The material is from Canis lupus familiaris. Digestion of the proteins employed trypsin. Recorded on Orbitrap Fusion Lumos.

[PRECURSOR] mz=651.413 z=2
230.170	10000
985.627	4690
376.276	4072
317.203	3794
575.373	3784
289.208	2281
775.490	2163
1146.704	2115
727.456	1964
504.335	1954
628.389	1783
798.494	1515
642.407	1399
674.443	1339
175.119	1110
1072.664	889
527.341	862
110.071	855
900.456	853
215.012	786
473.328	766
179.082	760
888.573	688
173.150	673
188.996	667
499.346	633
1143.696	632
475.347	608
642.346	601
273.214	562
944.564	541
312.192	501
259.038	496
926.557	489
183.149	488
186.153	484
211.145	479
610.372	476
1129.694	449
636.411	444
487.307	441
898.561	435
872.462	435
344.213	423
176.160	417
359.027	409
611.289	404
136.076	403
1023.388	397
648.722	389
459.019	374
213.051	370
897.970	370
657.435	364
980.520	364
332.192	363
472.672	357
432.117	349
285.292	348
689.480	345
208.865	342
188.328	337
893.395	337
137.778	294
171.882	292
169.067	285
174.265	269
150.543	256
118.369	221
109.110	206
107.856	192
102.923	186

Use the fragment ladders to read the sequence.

The precursor appears at m/z 651.413 with charge 2+; its neutral mass is 1300.811 Da.

y series, read from the C-terminus, starting from water plus a proton (19.018):
y1 376.276: +357.258 = K(+229.16)
y2 504.335: +128.059 = Q
y3 575.373: +71.038 = A
y4 674.443: +99.070 = V
y5 775.490: +101.047 = T
y6 888.573: +113.083 = L/I
y7 985.627: +97.054 = P
Step from the last y ion to MH+: 316.19 = S with the terminal +229.16

b series, N-terminal end first, starting from the mass of a proton (1.007):
b1 317.203: +316.196 = S with the terminal +229.16
b3 527.341: +210.138 = possibly L/I + P
b4 628.389: +101.048 = T
b5 727.456: +99.067 = V
b6 798.494: +71.038 = A
b7 926.557: +128.063 = Q
Subtracting water and the last b ion from MH+: 357.25 = K(+229.16)

The peptide that matches is [TMT6plex]-SPLTVAQK[TMT6plex], with a calculated mass of 1300.812 Da. Caveat: nothing in these steps tells L from I.

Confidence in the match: 0.99
Fragment annotation: intact tag at 230.170, y7 at 985.627, y1 at 376.276, b1 at 317.203, y3 at 575.373, a1 at 289.208, y5 at 775.490, b5 at 727.456, y2 at 504.335, b4 at 628.389, b6 at 798.494, p-H2O 2+ at 642.407, y4 at 674.443, b3 at 527.341, y6 at 888.573, a3 at 499.346, int(PLT) at 312.192, b7 at 926.557, int(PL-CO) at 183.149, int(PL) at 211.145, b4-H2O at 610.372, y2-NH3 at 487.307, a7 at 898.561